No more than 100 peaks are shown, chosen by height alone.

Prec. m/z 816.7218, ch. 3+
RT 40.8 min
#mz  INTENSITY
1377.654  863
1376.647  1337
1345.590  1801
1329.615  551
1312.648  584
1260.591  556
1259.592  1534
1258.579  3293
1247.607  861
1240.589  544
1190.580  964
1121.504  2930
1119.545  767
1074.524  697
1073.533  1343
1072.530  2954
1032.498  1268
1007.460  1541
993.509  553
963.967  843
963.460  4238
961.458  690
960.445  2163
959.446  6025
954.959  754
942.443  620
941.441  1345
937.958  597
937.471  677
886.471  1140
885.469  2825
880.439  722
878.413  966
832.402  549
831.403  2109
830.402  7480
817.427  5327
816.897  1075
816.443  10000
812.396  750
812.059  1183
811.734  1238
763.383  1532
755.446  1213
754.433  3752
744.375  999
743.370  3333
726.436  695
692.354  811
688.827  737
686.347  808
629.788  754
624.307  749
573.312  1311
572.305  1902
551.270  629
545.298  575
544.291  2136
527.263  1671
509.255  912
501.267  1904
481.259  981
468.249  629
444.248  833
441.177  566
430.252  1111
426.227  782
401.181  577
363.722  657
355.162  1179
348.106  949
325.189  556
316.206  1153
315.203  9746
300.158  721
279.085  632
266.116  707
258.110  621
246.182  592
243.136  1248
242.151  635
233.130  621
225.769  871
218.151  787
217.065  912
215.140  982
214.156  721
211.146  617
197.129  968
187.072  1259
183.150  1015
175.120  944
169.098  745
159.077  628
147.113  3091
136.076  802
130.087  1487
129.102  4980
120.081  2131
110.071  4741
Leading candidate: KMGINPIMM(ox)SAGELESGNAGEPAK
Confidence: confident
Close rivals: none
Formula: C101H170N28O36S3 | Precursor error: -2.4 ppm | Neutral mass: 2447.144 Da
Fragment ions: y1+ = 147.113 | y2+ = 218.151 | y3+ = 315.203 | y4+ = 444.248 | y5+ = 501.267 | y6+ = 572.305 | y7+ = 686.347 | y8+ = 743.370 | y9+ = 830.402 | y10+ = 959.446 | y11+ = 1072.530 | y13+ = 1258.579 | y13++ = 629.788 | y14+ = 1329.615 | b4+ = 430.252 | b5+ = 544.291 | b7+ = 754.433 | b8+ = 885.469 | b9+ = 1032.498 | b10+ = 1119.545 | b11+ = 1190.580 | b12+ = 1247.607 | b12++ = 624.307 | b13+ = 1376.647 | b13++ = 688.827 | y1-H2O+ = 129.102 | y1-NH3+ = 130.087 | y4-H2O+ = 426.227 | y10-H2O+ = 941.441 | y13-H2O+ = 1240.589 | b5-NH3+ = 527.263 | b10-H2O++ = 551.270 | b13-CH4SO+ = 1312.648 | a7+ = 726.436 | internal-SA = 159.077 | internal-PA = 169.098 | internal-PI-CO = 183.150 | internal-GE = 187.072 | internal-PI = 211.146 | internal-EL-CO = 215.140 | internal-EL = 243.136 | internal-AGE = 258.110 | internal-MM(ox) = 279.085 | internal-GEL = 300.158 | internal-INP = 325.189 | internal-AGEP = 355.162 | y3+ 13C = 316.206 | b5+ 13C = 545.298 | y6+ 13C = 573.312 | y8+ 13C = 744.375 | y9+ 13C = 831.403 | y9+ 13C2 = 832.402 | b8+ 13C = 886.471 | y10-H2O+ 13C = 942.443 | y10+ 13C = 960.445 | y11+ 13C = 1073.533 | y13+ 13C = 1259.592 | y13+ 13C2 = 1260.591 | b13+ 13C = 1377.654

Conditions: Digest: trypsin. MS/MS fragmentation: HCD.